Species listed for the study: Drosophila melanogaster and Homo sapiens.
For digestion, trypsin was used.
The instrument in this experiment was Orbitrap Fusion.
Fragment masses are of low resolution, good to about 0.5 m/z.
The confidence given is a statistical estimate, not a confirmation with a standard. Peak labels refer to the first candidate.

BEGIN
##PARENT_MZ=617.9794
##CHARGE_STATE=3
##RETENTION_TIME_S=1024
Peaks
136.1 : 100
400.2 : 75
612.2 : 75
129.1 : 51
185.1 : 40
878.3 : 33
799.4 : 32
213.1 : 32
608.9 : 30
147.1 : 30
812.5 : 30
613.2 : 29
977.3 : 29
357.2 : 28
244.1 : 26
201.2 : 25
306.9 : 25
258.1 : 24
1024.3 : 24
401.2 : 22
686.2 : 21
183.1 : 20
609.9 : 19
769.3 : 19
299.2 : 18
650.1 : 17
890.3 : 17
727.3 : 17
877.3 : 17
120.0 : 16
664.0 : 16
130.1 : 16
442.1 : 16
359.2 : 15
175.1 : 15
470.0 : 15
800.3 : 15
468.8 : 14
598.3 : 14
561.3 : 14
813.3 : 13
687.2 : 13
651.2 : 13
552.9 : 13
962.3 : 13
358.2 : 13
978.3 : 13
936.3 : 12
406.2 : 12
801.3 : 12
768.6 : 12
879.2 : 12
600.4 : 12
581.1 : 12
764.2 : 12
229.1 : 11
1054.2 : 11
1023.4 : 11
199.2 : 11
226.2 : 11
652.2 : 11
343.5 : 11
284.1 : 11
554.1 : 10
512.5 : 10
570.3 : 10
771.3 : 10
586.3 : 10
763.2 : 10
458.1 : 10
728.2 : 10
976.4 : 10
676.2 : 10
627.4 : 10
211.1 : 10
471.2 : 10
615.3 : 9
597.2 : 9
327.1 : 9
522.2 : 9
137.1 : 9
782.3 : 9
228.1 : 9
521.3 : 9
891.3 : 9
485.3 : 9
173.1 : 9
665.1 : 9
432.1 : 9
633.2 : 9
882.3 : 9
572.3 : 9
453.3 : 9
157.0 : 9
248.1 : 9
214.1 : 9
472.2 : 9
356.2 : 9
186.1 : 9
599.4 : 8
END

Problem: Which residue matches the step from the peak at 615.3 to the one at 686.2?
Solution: The residue matching the gap of 70.9 is alanine (A), residue mass 71.0.

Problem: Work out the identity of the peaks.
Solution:
mz,ion
175.1,y(1) +R
612.2,y(5)
727.3,y(6) +D
890.3,y(7) +Y
228.1,b(2) +KV
615.3,b(6)
686.2,b(7) +A
799.4,b(8) +I
157.0,y(1)-H2O
136.1,immonium Y
613.2,y(5)+i
728.2,y(6)+i
800.3,b(8)+i
891.3,y(7)+i

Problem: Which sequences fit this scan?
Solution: KVTANTAIYYDPDPQR (0.99)